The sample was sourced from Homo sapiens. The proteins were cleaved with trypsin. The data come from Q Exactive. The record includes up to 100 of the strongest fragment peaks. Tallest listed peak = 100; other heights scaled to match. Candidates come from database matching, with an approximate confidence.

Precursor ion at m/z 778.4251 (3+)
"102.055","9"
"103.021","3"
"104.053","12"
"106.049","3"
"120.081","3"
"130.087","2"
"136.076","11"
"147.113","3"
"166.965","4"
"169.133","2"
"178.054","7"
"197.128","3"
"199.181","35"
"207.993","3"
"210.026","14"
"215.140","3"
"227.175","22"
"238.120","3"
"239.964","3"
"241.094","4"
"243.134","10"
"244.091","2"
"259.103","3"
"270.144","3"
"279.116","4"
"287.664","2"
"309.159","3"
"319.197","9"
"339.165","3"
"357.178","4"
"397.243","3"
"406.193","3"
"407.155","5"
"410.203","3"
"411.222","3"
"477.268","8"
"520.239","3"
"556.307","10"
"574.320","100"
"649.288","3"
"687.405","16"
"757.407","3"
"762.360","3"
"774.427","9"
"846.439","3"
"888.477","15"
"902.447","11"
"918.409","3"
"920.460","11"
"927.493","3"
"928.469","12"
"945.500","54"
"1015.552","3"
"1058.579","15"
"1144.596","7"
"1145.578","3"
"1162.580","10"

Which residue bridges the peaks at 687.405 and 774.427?
Gap of 87.022 observed, consistent with residue mass 87.032 for serine (S).

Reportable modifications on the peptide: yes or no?
Modifications to report: none.

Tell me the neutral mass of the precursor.
Evaluating 3 × (m/z − 1.00728) gives 2332.253 Da.

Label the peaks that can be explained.
147.113,y1 +K
319.197,y3 +TA
477.268,y5 +GT
574.320,y6 +P
287.664,y6²⁺
687.405,y7 +L
774.427,y8 +S
888.477,y9 +N
945.500,y10 +G
1058.579,y11 +I
227.175,b2 +IL
757.407,b7
920.460,b8 +Y
1162.580,b10 +LE
130.087,y1-NH3
556.307,y6-H2O
927.493,y10-H2O
928.469,y10-NH3
397.243,b4-H2O
902.447,b8-H2O
1015.552,b9-H2O
1144.596,b10-H2O
1145.578,b10-NH3
199.181,a2
197.128,int. LT-H2O
215.140,int. LT
241.094,int. GNS-H2O
243.134,int. LE
244.091,int. DQ
259.103,int. GNS
357.178,int. PGTT
407.155,int. DQY
520.239,int. DQYL
102.055,imm E
136.076,imm Y

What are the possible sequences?
ILTSVDQYLELIGNSLPGTTAK
Conf.: almost certain, 99%